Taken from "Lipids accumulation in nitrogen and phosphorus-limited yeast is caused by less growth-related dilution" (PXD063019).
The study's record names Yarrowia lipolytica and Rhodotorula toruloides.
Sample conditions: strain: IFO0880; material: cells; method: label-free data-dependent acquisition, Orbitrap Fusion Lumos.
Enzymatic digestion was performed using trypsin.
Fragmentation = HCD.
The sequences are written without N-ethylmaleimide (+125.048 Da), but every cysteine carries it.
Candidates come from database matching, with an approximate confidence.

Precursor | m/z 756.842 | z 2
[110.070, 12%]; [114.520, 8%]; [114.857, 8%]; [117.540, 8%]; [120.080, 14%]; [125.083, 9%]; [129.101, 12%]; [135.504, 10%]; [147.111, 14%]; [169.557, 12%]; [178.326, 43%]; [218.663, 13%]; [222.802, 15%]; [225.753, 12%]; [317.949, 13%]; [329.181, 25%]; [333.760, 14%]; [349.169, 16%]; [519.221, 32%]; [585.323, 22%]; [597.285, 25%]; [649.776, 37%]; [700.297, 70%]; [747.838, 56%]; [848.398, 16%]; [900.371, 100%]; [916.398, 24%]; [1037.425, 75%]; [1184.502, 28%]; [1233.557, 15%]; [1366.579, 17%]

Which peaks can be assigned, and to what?
immonium H = 110.07, immonium F = 120.08, y(1)-H2O = 129.10, y(1) = 147.11, b(3) = 329.18, y(3) = 349.17, y(9)++ = 519.22, y(5) = 597.29, y(11)++ = 649.78, y(12)++ = 700.30, precursor-H2O++ = 747.84, y(8) = 900.37, b(8) = 916.40, y(9) = 1037.43, y(10) = 1184.50, b(12) = 1366.58

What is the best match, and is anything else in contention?
- LTNFHGMDFTSDK (very high)

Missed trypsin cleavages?
No, none.

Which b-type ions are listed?
b3, b8 and b12.

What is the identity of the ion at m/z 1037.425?
For m/z 1037.425, the assignment is y(9): the last 9 residues (HGMDFTSDK), charge 1+.